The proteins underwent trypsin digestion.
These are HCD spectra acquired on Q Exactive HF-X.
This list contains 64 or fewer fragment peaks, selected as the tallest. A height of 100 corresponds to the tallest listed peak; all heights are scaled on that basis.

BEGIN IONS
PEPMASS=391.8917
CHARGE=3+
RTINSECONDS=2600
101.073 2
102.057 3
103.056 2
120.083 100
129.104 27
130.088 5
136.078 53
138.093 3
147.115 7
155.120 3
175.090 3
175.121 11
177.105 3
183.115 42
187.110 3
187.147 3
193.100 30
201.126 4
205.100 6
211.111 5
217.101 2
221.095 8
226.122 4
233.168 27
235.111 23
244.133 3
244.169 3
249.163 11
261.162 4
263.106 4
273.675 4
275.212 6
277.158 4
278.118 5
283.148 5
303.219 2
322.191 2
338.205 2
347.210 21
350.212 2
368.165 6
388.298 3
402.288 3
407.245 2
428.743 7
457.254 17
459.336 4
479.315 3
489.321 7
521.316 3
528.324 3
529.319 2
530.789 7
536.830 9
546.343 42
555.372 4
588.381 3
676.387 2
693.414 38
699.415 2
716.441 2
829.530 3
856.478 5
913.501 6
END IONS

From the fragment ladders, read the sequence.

The precursor has m/z 391.8917 and charge 3+, which gives a neutral mass of 1172.653 Da.

y-ion ladder, read starting at the C-terminus, from H2O plus a proton (19.018):
y1 175.121: +156.103 = R
y2 303.219: +128.098 = K
y3 402.288: +99.069 = V
y4 489.321: +87.033 = S
y5 546.343: +57.022 = G
y6 693.414: +147.071 = F
y7 856.478: +163.064 = Y
y8 913.501: +57.023 = G
Beyond the last y ion, up to the whole peptide (MH+): 260.16 = perhaps F + L/I (order unknown)

Reading, N- to C-terminus: [260.16]GYFGSVKR (unresolved stretches are given as masses).

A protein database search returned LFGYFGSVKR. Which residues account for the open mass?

- LF: calculated 260.152, observed 260.16
Total: 1172.634 Da calculated, 1172.653 Da from the precursor.

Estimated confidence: confident
Explained peaks:
  175.121 y1 +R
  303.219 y2 +K
  402.288 y3 +V
  489.321 y4 +S
  546.343 y5 +G
  273.675 y5++
  693.414 y6 +F
  347.210 y6++
  856.478 y7 +Y
  428.743 y7++
  913.501 y8 +G
  457.254 y8++
  530.789 y9++ +F
  261.162 b2 +LF
  529.319 y5-NH3
  676.387 y6-NH3
  338.205 y6-H2O++
  233.168 a2
  177.105 int FG-CO
  187.110 int SV
  193.100 int GY-CO
  205.100 int FG
  221.095 int GY
  226.122 int GSV-H2O
  244.133 int GSV
  368.165 int FGY
  120.083 imm(F)
  136.078 imm(Y)
Further peaks fit a co-eluting peptide: EVDFDKLQEAIKK, 4+, precursor 391.47. Ions: y1 147.115, y2 275.212, y3 388.298, y4 459.336, y5 588.381, y6 716.441, y7 829.530